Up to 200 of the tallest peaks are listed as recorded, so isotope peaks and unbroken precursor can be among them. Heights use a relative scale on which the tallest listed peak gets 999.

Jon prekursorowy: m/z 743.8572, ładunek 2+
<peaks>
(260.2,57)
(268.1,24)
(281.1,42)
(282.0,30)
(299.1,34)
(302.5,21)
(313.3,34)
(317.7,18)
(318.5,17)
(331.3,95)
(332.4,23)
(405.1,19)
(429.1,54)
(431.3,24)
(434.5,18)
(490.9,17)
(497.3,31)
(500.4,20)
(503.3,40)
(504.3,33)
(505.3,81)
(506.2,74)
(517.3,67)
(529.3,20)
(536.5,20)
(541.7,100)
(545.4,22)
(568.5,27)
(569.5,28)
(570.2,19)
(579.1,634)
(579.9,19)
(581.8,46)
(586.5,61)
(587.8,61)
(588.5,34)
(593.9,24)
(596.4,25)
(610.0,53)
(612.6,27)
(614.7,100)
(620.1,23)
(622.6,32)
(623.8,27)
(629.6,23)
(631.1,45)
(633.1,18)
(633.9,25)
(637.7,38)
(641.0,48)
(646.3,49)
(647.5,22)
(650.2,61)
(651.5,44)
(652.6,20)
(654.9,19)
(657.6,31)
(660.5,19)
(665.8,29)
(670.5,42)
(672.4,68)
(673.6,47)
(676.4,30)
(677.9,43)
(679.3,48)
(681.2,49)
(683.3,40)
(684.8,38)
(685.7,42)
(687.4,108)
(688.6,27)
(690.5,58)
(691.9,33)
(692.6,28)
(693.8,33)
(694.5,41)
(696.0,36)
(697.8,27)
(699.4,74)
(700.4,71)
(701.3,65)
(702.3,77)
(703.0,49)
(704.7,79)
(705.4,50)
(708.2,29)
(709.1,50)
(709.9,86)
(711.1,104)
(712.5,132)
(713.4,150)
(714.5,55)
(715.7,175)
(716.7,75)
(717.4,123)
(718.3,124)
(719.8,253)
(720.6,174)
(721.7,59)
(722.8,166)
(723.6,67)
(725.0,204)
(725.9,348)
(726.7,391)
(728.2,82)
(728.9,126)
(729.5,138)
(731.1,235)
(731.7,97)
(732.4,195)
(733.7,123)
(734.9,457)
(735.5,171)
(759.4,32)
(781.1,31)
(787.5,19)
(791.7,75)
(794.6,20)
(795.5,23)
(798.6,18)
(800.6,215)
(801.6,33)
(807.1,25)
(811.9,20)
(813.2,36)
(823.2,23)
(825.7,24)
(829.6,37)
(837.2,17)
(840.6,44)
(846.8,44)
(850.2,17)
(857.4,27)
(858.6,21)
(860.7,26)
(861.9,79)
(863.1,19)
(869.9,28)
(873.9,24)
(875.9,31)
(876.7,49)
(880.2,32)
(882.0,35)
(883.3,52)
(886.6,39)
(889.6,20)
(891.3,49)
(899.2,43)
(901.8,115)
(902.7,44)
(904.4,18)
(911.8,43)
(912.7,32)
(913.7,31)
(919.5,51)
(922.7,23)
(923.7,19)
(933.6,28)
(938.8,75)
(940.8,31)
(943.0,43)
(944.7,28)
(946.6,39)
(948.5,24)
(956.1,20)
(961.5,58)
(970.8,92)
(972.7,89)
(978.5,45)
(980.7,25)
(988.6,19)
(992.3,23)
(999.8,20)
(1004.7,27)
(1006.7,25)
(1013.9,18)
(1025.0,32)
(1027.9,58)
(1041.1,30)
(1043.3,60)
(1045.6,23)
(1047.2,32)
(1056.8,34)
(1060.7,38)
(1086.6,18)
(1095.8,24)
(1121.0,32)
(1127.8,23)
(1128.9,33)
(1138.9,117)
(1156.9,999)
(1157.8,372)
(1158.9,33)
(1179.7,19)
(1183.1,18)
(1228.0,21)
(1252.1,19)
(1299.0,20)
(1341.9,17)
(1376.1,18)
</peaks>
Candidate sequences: {"TSAAPSATPDAGEPSK": "confident"}
Monoisotopic mass: 1485.6947 Da
Precursor error: +3.4 ppm
Share of listed intensity explained: 28%
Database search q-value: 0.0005
Protein: Protein disulfide-isomerase (SELMODRAFT_142613, D8R0G0)
Fragment matches: 588.5 [y6]; 800.6 [y8]; 901.8 [y9]; 972.7 [y10]; 1156.9 [y12]; 579.1 [y12++]; 614.7 [y13++]; 586.5 [b7]; 687.4 [b8]; 970.8 [b11]; 331.3 [b4 or y3]; 1138.9 [b13-H2O or y12-H2O]; 734.9 [precursor-H2O++]; 688.6 [b8 iso1]; 801.6 [y8 iso1]; 902.7 [y9 iso1]; 1157.8 [y12 iso1]

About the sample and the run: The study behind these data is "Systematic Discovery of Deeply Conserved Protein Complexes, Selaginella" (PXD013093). The sample derives from Selaginella moellendorffii. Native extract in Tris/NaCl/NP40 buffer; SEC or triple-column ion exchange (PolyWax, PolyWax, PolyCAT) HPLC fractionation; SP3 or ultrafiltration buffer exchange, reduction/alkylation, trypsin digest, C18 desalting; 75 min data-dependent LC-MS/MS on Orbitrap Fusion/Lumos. The sample: run type: fraction series; material: green tissue; extract: native protein extract, size exclusion chromatography; fraction: SEC fraction 23. Digestion was done with trypsin. The mass spectrometer was Orbitrap Fusion Lumos. Fragment masses are of low resolution, good to about 0.5 m/z.